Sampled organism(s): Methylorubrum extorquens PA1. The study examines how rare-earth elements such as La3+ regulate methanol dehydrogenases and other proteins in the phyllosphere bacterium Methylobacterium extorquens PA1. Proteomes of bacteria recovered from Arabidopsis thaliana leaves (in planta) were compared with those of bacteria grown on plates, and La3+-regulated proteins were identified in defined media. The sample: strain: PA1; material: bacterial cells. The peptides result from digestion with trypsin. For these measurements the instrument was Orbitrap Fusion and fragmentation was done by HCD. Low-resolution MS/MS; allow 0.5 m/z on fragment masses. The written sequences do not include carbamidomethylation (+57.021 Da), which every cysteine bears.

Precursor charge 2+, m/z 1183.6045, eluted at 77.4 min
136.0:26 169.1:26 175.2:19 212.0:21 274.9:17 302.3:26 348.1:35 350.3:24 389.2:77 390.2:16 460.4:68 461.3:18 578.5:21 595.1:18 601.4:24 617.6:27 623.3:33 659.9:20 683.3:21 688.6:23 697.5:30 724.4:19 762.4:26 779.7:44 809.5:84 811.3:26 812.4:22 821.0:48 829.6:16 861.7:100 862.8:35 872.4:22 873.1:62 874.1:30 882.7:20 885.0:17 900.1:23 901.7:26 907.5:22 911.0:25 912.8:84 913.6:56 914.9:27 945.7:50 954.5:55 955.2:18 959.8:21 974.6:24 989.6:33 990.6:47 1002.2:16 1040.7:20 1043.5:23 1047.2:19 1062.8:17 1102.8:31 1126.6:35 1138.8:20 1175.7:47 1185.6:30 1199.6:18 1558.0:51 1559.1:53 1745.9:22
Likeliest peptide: DCLAYWPSGTIIKPQYAVQR
Conf.: strong, 90%
Other contenders: none in contention
Modifications: only the fixed ones
Formula: C108H164N28O30S
Precursor error: +2.3 ppm
Share of listed intensity explained: 32%
Bonds covered: 8 of 19
Observed mass: 2365.194 Da
Order taken from the database: D1-L3, P7-I11, P14-Q19
Fragment assignments: [(175.2, "y1"), (861.7, "y7"), (989.6, "y8"), (1102.8, "y9"), (1558.0, "y14"), (779.7, "y14(2+)"), (389.2, "b3"), (460.4, "b4"), (623.3, "b5"), (809.5, "b6"), (390.2, "b3+i"), (461.3, "b4+i"), (862.8, "y7+i"), (1559.1, "y14+i")]